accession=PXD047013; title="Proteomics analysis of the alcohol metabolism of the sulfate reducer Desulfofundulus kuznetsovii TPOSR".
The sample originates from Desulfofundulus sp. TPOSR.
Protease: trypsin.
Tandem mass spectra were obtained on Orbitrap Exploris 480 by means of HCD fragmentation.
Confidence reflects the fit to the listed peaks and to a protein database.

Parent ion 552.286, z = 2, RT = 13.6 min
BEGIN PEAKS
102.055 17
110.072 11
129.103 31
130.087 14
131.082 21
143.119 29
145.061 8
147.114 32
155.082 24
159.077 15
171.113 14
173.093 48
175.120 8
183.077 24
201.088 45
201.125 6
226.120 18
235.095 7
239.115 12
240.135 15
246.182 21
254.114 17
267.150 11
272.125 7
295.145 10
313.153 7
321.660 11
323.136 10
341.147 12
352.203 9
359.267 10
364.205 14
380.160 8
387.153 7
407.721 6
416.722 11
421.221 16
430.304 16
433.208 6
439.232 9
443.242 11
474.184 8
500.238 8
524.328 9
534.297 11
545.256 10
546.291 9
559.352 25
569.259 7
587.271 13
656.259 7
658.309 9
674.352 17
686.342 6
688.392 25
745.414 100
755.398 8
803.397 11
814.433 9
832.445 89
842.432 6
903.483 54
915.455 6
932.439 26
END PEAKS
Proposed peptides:
1) EAASGEEALVK, probability 0.99
Calculated monoisotopic mass: 1102.5506 Da | Bonds covered: 9 of 10 | Source protein: Stage 0 sporulation protein A homolog (SAMN02745219_01426, A0A1M6FB06) | Position in protein: 37-47
Labelled peaks: y(1) at 147.114, y(2) at 246.182, y(3) at 359.267, y(4) at 430.304, y(5) at 559.352, y(6) at 688.392, y(7) at 745.414, y(8) at 832.445, y(8)(2+) at 416.722, y(9) at 903.483, b(2) at 201.088, b(3) at 272.125, y(1)-18 at 129.103, y(1)-17 at 130.087, y(7)-18(2+) at 364.205, y(8)-18 at 814.433, y(8)-18(2+) at 407.721, y(9)-18(2+) at 443.242, b(2)-18 at 183.077, b(3)-18 at 254.114, b(4)-18 at 341.147, b(7)-18 at 656.259, a(1) at 102.055, a(2) at 173.093, internal AS-28 at 131.082, internal SG at 145.061, internal AS at 159.077, internal GEEA at 387.153